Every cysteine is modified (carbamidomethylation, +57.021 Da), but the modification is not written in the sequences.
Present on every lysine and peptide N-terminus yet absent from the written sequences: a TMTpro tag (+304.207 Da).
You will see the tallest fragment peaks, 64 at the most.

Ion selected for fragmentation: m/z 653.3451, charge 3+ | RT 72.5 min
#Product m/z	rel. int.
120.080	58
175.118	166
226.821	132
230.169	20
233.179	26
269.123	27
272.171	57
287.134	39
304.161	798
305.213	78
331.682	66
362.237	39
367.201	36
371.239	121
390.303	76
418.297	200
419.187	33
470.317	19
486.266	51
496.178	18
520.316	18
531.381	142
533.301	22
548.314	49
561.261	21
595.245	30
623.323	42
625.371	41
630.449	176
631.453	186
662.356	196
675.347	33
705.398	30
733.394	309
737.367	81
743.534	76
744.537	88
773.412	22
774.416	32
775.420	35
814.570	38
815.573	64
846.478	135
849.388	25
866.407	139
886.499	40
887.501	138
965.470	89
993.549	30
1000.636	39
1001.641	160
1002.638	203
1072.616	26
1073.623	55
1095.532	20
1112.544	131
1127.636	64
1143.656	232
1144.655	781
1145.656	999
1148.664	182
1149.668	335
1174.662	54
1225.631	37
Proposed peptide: GWNALFVENHDVPR
Est. probability: 99%
PTMs: only the fixed ones; Theoretical neutral mass: 1957.0131 Da; Mass error: +0.2 ppm; Share of listed intensity explained: 25%; Backbone bonds with an ion: 13 of 13; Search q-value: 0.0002; Source protein: Alpha-amylase (malA, Q6MKU9); Protein positions: 319-332; Neutral mass: 1957.013 Da; Order not shown by the fragments: none
Marked peaks: 175.118 y1+ | 272.171 y2+ | 371.239 y3+ | 486.266 y4+ | 623.323 y5+ | 737.367 y6+ | 866.407 y7+ | 965.470 y8+ | 1112.544 y9+ | 1225.631 y10+ | 362.237 b1+ | 548.314 b2+ | 662.356 b3+ | 733.394 b4+ | 846.478 b5+ | 993.549 b6+ | 849.388 y7-NH3+ | 520.316 a2+ | 705.398 a4+ | 496.178 int ENHD | 120.080 immonium F | 305.213 cleaved tag
Further peaks fit a co-eluting peptide: ILVIAADER, 2+, precursor 652.40. Ions: 304.161 y2+ | 419.187 y3+ | 531.381 b2+ | 561.261 y5+ | 630.449 b3+ | 743.534 b4+ | 773.412 y7+ | 814.570 b5+ | 886.499 y8+ | 1000.636 b7+

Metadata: Organism of origin: Bdellovibrio bacteriovorus HD100. Recorded for this sample: strain: HD100 and K-12 MG1655; material: cell pellet; genotype: wild type; medium: Ca/HEPES buffer. Enzymatic digestion was performed using trypsin. The instrument was Orbitrap Fusion Lumos.